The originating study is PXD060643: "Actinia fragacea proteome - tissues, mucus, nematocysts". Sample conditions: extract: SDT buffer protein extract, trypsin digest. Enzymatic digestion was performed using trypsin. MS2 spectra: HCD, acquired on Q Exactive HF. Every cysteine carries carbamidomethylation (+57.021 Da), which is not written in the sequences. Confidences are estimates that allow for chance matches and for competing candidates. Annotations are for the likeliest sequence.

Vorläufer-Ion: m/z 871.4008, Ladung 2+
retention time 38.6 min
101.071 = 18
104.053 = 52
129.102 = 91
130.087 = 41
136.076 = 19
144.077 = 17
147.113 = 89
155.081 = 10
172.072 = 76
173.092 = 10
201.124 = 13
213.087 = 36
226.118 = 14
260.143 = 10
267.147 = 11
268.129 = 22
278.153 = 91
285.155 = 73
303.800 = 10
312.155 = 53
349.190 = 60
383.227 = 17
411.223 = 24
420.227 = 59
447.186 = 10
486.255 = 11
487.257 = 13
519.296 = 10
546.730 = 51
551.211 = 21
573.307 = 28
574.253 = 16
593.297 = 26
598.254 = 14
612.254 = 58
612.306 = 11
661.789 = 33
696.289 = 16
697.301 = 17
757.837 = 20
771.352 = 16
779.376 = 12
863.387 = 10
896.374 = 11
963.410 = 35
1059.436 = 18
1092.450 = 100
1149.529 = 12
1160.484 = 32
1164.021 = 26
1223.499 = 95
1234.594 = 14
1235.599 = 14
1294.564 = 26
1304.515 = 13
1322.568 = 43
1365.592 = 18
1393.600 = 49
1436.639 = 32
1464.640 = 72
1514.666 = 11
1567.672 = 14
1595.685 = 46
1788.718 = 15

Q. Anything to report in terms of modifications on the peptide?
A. No, there is none to report.

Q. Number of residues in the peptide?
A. Residues: 15.

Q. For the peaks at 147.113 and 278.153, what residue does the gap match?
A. The match is methionine (M): gap 131.040, residue mass 131.040.

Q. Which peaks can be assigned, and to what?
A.
1092.450 → b9
1223.499 → b10
278.153 → y2
129.102 → y1-H2O
147.113 → y1
1464.640 → b13
349.190 → y3
420.227 → y4
612.254 → b10^2
104.053 → immonium M
546.730 → b9^2
1393.600 → b12
1595.685 → b14
1322.568 → b11
130.087 → y1-NH3
963.410 → b8
661.789 → b11^2
1436.639 → a13
1294.564 → a11
136.076 → immonium Y
101.071 → immonium Q
697.301 → b12^2
771.352 → y13^2
779.376 → y7
519.296 → y5
173.092 → a2
260.143 → y2-H2O

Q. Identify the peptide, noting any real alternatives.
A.
1) AEQAERYDEMVAAMK 0.99

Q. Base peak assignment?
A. That peak, m/z 1092.450, is b9: the first 9 residues (AEQAERYDE), charge 1+.

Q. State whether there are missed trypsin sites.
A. The chain stayed uncut after R6, which makes 1.

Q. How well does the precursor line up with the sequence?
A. The m/z should be 871.3978 in theory, so the error is +3.4 ppm.